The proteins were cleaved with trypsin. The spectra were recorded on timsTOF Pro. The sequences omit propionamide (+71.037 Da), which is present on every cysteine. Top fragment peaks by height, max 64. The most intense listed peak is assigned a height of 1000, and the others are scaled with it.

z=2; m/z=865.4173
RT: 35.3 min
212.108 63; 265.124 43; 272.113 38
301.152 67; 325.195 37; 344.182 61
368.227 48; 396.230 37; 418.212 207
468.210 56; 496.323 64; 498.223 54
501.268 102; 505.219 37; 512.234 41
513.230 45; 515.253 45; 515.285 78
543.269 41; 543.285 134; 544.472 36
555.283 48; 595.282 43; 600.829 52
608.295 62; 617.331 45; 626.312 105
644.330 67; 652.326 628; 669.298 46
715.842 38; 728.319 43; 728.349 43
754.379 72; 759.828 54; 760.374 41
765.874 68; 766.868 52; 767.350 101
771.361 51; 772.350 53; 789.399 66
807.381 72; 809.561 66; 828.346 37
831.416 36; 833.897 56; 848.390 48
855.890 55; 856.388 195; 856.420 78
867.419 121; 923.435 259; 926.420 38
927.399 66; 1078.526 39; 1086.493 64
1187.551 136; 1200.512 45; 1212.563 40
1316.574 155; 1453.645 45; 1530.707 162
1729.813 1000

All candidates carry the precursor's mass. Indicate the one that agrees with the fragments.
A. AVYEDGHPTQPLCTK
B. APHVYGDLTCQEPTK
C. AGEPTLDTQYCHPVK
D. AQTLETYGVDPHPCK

D; AQTLETYGVDPHPCK.

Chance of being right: 0.99
Assigned peaks:
301.152 b3
344.182 int. TLE
396.230 b4-H2O
418.212 y3
515.285 a5
543.285 b5
626.312 b6-H2O
644.330 b6
652.326 y5
765.874 y13++
767.350 y6
807.381 b7
856.420 prec-H2O++
923.435 y8
1078.526 b10
1086.493 y9
1187.551 y10
1316.574 y11
1530.707 y13
1729.813 prec